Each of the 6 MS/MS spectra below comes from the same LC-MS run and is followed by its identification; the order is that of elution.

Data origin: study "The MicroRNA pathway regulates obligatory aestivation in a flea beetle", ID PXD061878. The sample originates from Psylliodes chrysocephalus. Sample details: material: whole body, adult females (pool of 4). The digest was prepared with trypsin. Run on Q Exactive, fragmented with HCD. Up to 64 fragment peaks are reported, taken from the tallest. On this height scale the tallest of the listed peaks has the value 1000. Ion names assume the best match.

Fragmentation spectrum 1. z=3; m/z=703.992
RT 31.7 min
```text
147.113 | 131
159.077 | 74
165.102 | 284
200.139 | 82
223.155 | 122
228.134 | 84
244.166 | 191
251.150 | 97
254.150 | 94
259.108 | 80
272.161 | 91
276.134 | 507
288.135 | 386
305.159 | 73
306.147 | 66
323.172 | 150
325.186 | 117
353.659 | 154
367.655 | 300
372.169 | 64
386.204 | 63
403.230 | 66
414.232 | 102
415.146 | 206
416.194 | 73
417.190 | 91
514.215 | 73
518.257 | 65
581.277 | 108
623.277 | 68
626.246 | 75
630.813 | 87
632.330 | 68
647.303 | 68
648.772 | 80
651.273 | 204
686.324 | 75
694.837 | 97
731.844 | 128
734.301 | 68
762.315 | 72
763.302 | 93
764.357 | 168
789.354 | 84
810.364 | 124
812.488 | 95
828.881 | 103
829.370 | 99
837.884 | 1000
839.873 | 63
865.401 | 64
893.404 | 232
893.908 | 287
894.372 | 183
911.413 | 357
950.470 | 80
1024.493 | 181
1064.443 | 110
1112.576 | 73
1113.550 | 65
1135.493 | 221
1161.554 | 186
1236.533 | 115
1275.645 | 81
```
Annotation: 147.11 [y1 +K] | 403.23 [y3 +QQ] | 518.26 [y4 +D] | 647.30 [y5 +E] | 810.36 [y6 +Y] | 911.41 [y7 +T] | 1024.49 [y8 +I] | 1161.55 [y9 +H] | 581.28 [y9^2+] | 630.81 [y10^2+ +V] | 731.84 [y12^2+ +SD] | 789.35 [y13^2+ +D] | 837.88 [y14^2+ +P] | 159.08 [b2 +GT] | 306.15 [b3 +F] | 386.20 [y3-NH3] | 893.40 [y7-H2O] | 828.88 [y14-H2O^2+] | 829.37 [y14-NH3^2+] | 288.14 [b3-H2O] | 416.19 [b4-H2O] | 223.16 [internal-HI-CO] | 251.15 [internal-HI] | 276.13 [internal-FQ] | 415.15 [internal-PDSD] | 514.22 [internal-PDSDV] | 651.27 [internal-PDSDVH]
Shortlist:
- GTFQPDSDVHITYEDQQK at M+2: confident
Share of listed intensity explained: 53%
Backbone bonds with an ion: 14 of 17
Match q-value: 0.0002

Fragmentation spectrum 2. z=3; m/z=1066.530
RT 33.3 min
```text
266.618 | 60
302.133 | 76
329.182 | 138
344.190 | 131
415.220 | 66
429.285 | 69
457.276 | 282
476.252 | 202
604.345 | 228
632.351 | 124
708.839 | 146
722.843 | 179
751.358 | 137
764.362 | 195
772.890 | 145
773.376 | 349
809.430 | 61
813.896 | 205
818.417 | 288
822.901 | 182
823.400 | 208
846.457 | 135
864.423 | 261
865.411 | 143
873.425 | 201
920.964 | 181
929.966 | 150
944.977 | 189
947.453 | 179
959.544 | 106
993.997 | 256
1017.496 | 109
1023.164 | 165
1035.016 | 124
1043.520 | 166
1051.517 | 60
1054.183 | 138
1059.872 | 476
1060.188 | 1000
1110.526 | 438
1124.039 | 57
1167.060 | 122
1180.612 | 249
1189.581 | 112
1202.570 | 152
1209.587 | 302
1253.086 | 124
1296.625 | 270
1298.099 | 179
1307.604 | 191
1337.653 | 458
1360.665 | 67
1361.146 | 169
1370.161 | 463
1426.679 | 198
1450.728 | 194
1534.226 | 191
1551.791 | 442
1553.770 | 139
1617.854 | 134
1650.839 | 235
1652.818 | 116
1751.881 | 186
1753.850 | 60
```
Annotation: 476.25 [y4] | 632.35 [y5 +R] | 818.42 [y7 +GE] | 947.45 [y8 +E] | 1110.53 [y9 +Y] | 1209.59 [y10 +V] | 1337.65 [y11 +Q] | 1450.73 [y12 +I] | 1551.79 [y13 +T] | 1650.84 [y14 +V] | 1751.88 [y15 +T] | 944.98 [y16^2+ +H] | 1167.06 [y20^2+] | 1202.57 [y21^2+ +A] | 1253.09 [y22^2+ +T] | 1296.63 [y23^2+ +S] | 1370.16 [y24^2+ +F] | 1426.68 [y25^2+ +I] | 1534.23 [y27^2+ +SQ] | 1023.16 [y27^3+] | 344.19 [b3 +KSQ] | 457.28 [b4 +I] | 604.35 [b5 +F] | 1307.60 [b12] | 722.84 [b13^2+ +H] | 773.38 [b14^2+ +T] | 822.90 [b15^2+ +V] | 873.43 [b16^2+ +T] | 929.97 [b17^2+ +I] | 994.00 [b18^2+ +Q] | 1043.52 [b19^2+ +V] | 1189.58 [b21^2+ +YE] | 1360.67 [b24^2+ +GER] | 1361.15 [y24-H2O^2+] | 764.36 [b14-H2O^2+] | 813.90 [b15-H2O^2+] | 864.42 [b16-H2O^2+] | 920.96 [b17-H2O^2+] | 1035.02 [b19-NH3^2+] | 1059.87 [p-H2O^3+] | 1060.19 [p-NH3^3+] | 329.18 [internal-SQI] | 823.40 [b15^2+ isotope]
Shortlist:
- KSQIFSTASDNQHTVTIQVYEGERPMTK at M+2: confident
Share of listed intensity explained: 81%
Backbone bonds with an ion: 19 of 27
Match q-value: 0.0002

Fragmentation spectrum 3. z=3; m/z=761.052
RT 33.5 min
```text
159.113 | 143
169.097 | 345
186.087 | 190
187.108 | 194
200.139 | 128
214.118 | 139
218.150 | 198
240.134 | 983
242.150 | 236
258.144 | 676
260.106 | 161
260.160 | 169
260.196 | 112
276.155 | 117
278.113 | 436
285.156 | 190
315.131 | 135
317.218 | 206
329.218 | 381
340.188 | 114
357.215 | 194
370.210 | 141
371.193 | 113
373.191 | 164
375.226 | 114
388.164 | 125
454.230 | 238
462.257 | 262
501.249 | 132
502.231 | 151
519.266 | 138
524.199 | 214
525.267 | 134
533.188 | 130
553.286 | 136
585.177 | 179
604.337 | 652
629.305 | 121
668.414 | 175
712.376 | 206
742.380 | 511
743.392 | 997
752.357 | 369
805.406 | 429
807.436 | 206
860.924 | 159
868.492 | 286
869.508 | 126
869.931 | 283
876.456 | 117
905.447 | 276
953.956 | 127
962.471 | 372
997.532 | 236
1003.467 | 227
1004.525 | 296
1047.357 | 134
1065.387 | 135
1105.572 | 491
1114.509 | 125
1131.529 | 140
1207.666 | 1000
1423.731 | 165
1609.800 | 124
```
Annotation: 218.15 [y2 +AK] | 317.22 [y3 +V] | 159.11 [y3^2+] | 668.41 [y6 +HTI] | 868.49 [y8 +AE] | 997.53 [y9 +E] | 1207.67 [y11 +PL] | 604.34 [y11^2+] | 1423.73 [y13 +SE] | 712.38 [y13^2+] | 1609.80 [y15 +GE] | 805.41 [y15^2+] | 869.93 [y16^2+ +E] | 905.45 [y17^2+ +A] | 962.47 [y18^2+ +N] | 187.11 [b2 +VS] | 258.14 [b3 +A] | 357.22 [b4 +V] | 200.14 [y2-H2O] | 860.92 [y16-H2O^2+] | 953.96 [y18-NH3^2+] | 169.10 [b2-H2O] | 240.13 [b3-H2O] | 454.23 [b5-NH3] | 525.27 [b6-NH3] | 329.22 [a4] | 186.09 [internal-NA] | 214.12 [internal-VN] | 285.16 [internal-AVN] | 315.13 [internal-NAE] | 340.19 [internal-EPL]
Shortlist:
- VSAVNAEGESEPLEAEHTIVAK at M+1: confident
Share of listed intensity explained: 56%
Backbone bonds with an ion: 13 of 21
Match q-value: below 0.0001

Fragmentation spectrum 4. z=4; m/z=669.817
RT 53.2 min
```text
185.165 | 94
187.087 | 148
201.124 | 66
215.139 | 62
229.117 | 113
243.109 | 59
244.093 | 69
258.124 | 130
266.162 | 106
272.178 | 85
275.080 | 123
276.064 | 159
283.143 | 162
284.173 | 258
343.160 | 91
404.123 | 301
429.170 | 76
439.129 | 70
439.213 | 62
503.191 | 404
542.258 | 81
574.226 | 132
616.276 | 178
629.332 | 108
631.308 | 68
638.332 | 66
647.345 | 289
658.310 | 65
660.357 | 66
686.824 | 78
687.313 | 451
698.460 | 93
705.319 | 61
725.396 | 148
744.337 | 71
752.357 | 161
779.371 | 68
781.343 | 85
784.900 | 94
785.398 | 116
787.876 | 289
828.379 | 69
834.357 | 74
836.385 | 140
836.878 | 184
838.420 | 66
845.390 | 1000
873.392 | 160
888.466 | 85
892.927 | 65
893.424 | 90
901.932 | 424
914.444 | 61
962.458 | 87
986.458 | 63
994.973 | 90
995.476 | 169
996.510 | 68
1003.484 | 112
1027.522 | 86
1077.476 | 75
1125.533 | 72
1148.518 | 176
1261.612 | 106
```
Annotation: 284.17 [y2 +HK] | 705.32 [y5 +EYE] | 834.36 [y6 +E] | 962.46 [y7 +K] | 1077.48 [y8 +D] | 1148.52 [y9 +A] | 1261.61 [y10 +L] | 631.31 [y10^2+] | 752.36 [y12^2+ +NQ] | 787.88 [y13^2+ +A] | 845.39 [y14^2+ +D] | 901.93 [y15^2+ +L] | 994.97 [y16^2+ +W] | 275.08 [b2 +C(cam)N] | 404.12 [b3 +E] | 503.19 [b4 +V] | 616.28 [b5 +I] | 687.31 [b6 +A] | 873.39 [b7 +W] | 266.16 [y2-H2O] | 686.82 [y11-NH3^2+] | 836.39 [y14-H2O^2+] | 836.88 [y14-NH3^2+] | 892.93 [y15-H2O^2+] | 893.42 [y15-NH3^2+] | 201.12 [internal-EV-CO] | 229.12 [internal-EV] | 243.11 [internal-NQ] | 244.09 [internal-NE] | 258.12 [internal-AW] | 343.16 [internal-NEV] | 429.17 [internal-DANQ] | 995.48 [y16^2+ isotope]
Shortlist:
- C(cam)NEVIAWLDANQLADKEEYEHK at M+1: confident
Share of listed intensity explained: 66%
Backbone bonds with an ion: 16 of 21
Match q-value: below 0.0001

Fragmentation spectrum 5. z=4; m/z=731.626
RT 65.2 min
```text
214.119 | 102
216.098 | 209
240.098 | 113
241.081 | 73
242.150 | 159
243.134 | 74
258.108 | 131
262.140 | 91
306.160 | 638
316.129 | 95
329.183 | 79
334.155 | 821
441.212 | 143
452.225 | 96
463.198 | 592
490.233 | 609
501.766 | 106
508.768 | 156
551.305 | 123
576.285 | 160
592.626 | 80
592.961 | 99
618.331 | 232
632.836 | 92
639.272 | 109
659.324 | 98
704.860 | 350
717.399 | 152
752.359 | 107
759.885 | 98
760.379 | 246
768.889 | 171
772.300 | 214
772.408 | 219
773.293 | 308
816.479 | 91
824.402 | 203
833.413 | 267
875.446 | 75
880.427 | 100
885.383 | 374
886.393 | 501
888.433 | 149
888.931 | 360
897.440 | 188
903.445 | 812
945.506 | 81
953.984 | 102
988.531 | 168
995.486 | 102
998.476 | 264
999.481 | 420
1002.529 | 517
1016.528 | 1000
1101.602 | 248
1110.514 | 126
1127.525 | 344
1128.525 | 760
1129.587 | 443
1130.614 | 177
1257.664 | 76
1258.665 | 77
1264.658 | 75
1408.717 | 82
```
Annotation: 262.14 [y2 +DK] | 490.23 [y4 +PM] | 618.33 [y5 +K] | 717.40 [y6 +V] | 945.51 [y8 +EV] | 1002.53 [y9 +G] | 501.77 [y9^2+] | 1101.60 [y10 +V] | 551.31 [y10^2+] | 1264.66 [y11 +Y] | 632.84 [y11^2+] | 1408.72 [y13 +GS] | 704.86 [y13^2+] | 768.89 [y14^2+ +Q] | 833.41 [y15^2+ +E] | 897.44 [y16^2+ +Q] | 953.98 [y17^2+ +L] | 659.32 [b5] | 772.41 [b6 +L] | 903.45 [b7 +M] | 452.23 [b7^2+] | 1016.53 [b8 +L] | 508.77 [b8^2+] | 1257.66 [b10 +LQ] | 759.89 [y14-H2O^2+] | 760.38 [y14-NH3^2+] | 824.40 [y15-H2O^2+] | 888.43 [y16-H2O^2+] | 888.93 [y16-NH3^2+] | 875.45 [a7] | 988.53 [a8] | 240.10 [internal-QE-H2O] | 242.15 [internal-LQ] | 243.13 [internal-EL] | 258.11 [internal-QE] | 1258.67 [b10 isotope]
Shortlist:
- MLREELMLLQEQGSYVGEVVKPMDK at M+1: confident
Share of listed intensity explained: 51%
Backbone bonds with an ion: 16 of 24
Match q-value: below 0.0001

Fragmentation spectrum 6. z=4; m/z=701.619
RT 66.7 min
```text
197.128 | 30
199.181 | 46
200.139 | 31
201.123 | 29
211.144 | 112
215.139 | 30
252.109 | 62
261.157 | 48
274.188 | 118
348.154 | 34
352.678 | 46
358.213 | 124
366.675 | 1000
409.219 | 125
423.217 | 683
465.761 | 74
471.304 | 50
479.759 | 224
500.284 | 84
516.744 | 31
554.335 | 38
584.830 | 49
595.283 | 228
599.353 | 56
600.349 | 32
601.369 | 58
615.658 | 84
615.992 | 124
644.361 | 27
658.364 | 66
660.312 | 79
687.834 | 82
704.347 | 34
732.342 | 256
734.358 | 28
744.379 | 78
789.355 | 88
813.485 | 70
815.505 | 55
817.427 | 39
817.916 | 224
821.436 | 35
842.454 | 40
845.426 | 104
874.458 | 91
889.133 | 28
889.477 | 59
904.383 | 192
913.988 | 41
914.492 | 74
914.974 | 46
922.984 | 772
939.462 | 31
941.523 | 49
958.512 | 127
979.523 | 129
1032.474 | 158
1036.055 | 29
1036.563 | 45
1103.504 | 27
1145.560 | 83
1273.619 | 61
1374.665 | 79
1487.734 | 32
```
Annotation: 274.19 [y2 +VR] | 500.28 [y4 +PE] | 660.31 [y5 +C(cam)] | 789.36 [y6 +E] | 904.38 [y7 +D] | 1032.47 [y8 +K] | 516.74 [y8^2+] | 1145.56 [y9 +L] | 1273.62 [y10 +Q] | 1374.67 [y11 +T] | 687.83 [y11^2+] | 1487.73 [y12 +L] | 744.38 [y12^2+] | 817.92 [y13^2+ +F] | 874.46 [y14^2+ +L] | 922.98 [y15^2+ +P] | 615.66 [y15^3+] | 979.52 [y16^2+ +L] | 1036.06 [y17^2+ +L] | 889.13 [y22^3+] | 252.11 [b2 +HN] | 595.28 [b5 +TIE] | 732.34 [b6 +H] | 366.68 [b6^2+] | 845.43 [b7 +L] | 423.22 [b7^2+] | 958.51 [b8 +L] | 479.76 [b8^2+] | 584.83 [b10^2+ +PL] | 658.36 [b11^2+ +F] | 913.99 [y15-H2O^2+] | 941.52 [b16-NH3^2+] | 704.35 [a6] | 817.43 [a7] | 197.13 [internal-TI-H2O] | 211.14 [internal-LP] | 215.14 [internal-TI] | 261.16 [internal-LF] | 358.21 [internal-PLF] | 615.99 [y15^3+ isotope] | 914.49 [y15-H2O^2+ isotope] | 1036.56 [y17^2+ isotope]
Shortlist:
- HNTIEHLLPLFLTQLKDEC(cam)PEVR at M+1: confident
Share of listed intensity explained: 85%
Backbone bonds with an ion: 18 of 22
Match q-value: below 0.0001